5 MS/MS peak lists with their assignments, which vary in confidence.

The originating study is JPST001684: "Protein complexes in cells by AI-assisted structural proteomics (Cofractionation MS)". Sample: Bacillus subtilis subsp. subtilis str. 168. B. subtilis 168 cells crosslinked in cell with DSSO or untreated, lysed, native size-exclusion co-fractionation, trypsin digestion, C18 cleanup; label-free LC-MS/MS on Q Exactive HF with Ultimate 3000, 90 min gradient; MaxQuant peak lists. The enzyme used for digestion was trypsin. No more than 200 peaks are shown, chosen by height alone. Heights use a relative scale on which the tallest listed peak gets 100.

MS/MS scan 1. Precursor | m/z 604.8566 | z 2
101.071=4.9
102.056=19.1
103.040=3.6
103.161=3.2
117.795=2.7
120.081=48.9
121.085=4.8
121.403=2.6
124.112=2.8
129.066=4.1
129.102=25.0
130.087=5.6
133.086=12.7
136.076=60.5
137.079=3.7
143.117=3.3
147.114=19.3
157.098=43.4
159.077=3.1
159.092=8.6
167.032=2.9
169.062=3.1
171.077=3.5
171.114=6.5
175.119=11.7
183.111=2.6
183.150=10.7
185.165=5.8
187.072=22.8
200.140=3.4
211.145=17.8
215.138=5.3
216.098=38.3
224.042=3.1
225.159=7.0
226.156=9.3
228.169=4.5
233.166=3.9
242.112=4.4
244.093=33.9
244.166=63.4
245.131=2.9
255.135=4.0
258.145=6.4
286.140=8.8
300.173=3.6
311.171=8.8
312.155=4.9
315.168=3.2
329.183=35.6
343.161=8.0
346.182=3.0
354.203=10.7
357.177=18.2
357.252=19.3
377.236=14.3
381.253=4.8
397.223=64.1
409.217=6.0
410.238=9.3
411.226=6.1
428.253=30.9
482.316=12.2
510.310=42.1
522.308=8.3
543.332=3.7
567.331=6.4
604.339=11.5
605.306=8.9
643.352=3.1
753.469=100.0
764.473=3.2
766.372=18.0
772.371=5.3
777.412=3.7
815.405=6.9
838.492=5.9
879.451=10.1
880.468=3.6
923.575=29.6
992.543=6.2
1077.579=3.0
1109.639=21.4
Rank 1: VGQ[Deamidated]GLPLWLPK (firm, 99%)
Interpreted peaks: y1 (147.114), y2 (244.166), y3 (357.252), y4 (543.332), y6 (753.469), y6 2+ (377.236), y8 (923.575), y10 (1109.639), b2 (157.098), b3 (286.140), b4 (343.161), y1-NH3 (130.087), y2-H2O (226.156), a2 (129.102), a3 (258.145), a4 (315.168), int. GQ[Deamidated]G (244.093), int. GQ[Deamidated]GL (357.177), int. GLPL (381.253), int. PLW (397.223), int. LPLW (510.310), imm. W (159.092)

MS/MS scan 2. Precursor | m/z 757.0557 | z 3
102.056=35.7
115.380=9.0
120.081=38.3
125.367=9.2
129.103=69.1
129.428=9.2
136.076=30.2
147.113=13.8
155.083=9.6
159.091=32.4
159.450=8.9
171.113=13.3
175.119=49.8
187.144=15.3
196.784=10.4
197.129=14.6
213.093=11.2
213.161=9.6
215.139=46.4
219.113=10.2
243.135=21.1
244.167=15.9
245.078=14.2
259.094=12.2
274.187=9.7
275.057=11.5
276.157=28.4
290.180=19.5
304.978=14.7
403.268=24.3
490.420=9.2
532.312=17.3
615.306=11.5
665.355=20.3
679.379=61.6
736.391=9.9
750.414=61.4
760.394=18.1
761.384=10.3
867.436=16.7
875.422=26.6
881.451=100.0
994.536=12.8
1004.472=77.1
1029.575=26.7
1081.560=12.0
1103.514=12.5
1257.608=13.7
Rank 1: DFRELVDEVATLMAFE[Methyl]ITR (tentative, 60%); or DFRELVDEVATLMAFEITR[Methyl] (speculative, 15%)
Interpreted peaks for the leading candidate: y1 (175.119), y4 (532.312), y5 (679.379), y6 (750.414), y7 (881.451), y8 (994.536), b6 (760.394), b7 (875.422), b8 (1004.472), b11-H2O (1257.608), int. VA (171.113), int. TL-CO (187.144), int. TL-H2O (197.129), int. LV (213.161), int. TL (215.139), int. AF (219.113), int. EL (243.135), int. DE (245.078), imm. E (102.056), imm. F (120.081)

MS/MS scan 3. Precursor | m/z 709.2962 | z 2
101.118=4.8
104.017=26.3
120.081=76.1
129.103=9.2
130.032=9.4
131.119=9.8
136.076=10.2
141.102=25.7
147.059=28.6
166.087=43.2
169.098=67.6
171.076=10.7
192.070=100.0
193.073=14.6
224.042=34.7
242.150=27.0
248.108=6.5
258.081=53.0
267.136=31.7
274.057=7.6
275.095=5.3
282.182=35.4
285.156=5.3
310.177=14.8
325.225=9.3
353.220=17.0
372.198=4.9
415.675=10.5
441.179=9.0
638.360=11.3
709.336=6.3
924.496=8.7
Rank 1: IQEGC[+71.0371]NNFC[+71.0371]TF (fair, 65%)
Interpreted peaks: y1 (166.087), y2 (267.136), y3 (441.179), b2 (242.150), imm. F (120.081)

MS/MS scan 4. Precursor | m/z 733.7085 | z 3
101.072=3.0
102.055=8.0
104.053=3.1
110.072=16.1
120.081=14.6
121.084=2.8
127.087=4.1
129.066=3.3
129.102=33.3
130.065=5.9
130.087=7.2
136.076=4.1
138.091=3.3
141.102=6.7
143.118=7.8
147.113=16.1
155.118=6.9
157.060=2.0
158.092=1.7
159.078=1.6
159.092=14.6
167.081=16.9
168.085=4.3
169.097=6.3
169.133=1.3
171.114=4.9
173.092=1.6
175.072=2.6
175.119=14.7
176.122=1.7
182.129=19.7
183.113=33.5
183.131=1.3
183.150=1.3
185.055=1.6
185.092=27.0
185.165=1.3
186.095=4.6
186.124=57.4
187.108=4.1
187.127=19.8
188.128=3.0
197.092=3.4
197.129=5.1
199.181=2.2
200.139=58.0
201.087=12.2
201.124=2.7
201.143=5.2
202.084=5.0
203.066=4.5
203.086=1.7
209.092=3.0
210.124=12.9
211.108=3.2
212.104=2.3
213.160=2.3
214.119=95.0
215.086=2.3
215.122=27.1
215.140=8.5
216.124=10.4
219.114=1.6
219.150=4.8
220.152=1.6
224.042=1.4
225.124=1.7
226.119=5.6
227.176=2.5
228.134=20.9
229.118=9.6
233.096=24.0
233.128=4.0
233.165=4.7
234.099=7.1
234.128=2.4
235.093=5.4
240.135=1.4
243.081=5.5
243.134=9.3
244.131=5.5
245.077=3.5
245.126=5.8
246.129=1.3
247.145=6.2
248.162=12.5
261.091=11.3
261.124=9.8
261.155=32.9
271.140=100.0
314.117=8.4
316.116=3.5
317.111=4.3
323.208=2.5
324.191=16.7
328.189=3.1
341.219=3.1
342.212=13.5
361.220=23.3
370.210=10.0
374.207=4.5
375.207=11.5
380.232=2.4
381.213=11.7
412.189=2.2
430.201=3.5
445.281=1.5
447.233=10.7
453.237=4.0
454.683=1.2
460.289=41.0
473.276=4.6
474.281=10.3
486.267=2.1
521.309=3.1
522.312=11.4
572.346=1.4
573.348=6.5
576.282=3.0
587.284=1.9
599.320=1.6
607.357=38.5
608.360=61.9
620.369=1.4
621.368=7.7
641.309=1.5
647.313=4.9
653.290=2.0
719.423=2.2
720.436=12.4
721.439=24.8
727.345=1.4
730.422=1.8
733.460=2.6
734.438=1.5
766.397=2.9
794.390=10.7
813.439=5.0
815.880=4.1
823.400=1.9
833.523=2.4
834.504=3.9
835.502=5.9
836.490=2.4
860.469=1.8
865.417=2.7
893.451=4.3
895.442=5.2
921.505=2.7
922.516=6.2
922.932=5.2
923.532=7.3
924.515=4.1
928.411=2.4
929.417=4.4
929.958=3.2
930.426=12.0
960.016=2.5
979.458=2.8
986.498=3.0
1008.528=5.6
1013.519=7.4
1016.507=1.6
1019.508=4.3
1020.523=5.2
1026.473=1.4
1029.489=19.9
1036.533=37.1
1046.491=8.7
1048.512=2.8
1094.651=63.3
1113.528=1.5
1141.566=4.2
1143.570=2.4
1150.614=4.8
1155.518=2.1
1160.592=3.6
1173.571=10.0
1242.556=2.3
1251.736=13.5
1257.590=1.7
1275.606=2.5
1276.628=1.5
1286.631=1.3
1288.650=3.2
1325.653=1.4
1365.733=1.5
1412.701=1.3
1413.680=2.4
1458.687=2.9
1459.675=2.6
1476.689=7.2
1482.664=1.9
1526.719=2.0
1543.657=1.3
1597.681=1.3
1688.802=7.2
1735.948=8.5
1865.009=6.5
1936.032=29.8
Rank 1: QVLGLSADELHE[Methyl]VFAEWNK (good, 85%)
Interpreted peaks: y1 (147.113), y2 (261.155), y3 (447.233), y4 (576.282), y5 (647.313), y6 (794.390), y7 (893.451), y9 (1173.571), y9 2+ (587.284), y10 (1286.631), y14 (1688.802), y16 2+ (929.958), y17 2+ (986.498), b2 (228.134), b3 (341.219), y1-H2O (129.102), y1-NH3 (130.087), y2-NH3 (244.131), y3-NH3 (430.201), b2-H2O (210.124), b2-NH3 (211.108), b3-H2O (323.208), b3-NH3 (324.191), b4-H2O (380.232), b4-NH3 (381.213), b8-H2O (766.397), b9-H2O (895.442), b10-H2O (1008.528), b12-H2O (1288.650), a1 (101.072), a2 (200.139), imm. E (102.055), imm. H (110.072), imm. F (120.081), imm. W (159.092), imm. F isotope (121.084), a2 isotope (201.143)

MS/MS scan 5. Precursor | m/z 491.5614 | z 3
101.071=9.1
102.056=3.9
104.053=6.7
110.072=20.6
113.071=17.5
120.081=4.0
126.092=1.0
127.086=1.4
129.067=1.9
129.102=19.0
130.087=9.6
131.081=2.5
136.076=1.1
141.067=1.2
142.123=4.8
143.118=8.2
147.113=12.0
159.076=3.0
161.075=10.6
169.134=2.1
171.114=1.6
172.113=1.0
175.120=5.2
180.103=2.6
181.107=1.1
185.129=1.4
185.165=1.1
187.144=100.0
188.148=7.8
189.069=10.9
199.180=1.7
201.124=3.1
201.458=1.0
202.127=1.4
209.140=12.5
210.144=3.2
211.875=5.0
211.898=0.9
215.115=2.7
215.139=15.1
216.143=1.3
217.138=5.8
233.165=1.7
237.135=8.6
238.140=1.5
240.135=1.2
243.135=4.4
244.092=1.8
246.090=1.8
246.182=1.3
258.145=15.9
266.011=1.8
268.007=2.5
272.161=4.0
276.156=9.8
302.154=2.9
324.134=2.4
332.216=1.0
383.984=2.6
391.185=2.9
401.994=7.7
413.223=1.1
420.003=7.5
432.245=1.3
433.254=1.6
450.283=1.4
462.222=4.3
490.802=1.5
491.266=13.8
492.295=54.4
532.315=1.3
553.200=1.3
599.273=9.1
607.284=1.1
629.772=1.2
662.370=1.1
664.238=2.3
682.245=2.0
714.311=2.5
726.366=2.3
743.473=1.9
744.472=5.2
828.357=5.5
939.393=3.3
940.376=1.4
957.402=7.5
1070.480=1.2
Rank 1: TLGMIENN[Deamidated]HADEK (good, 90%); or TLGMIEN[Deamidated]NHADEK (speculative, 10%)
Interpreted peaks for the leading candidate: y1 (147.113), y2 (276.156), y3 (391.185), y4 (462.222), y5 (599.273), y6 (714.311), y7 (828.357), y8 (957.402), y9 (1070.480), y11 2+ (629.772), b2 (215.139), b3 (272.161), y1-H2O (129.102), y1-NH3 (130.087), y2-H2O (258.145), y8-H2O (939.393), y8-NH3 (940.376), a2 (187.144), int. LG-CO (143.118), int. GM-CO (161.075), int. LG (171.114), int. GM (189.069), int. IE (243.135), int. EN (244.092), int. LGM (302.154), int. N[Deamidated]HA (324.134), imm. E (102.056), imm. M (104.053), imm. H (110.072), a2 isotope (188.148), b2 isotope (216.143)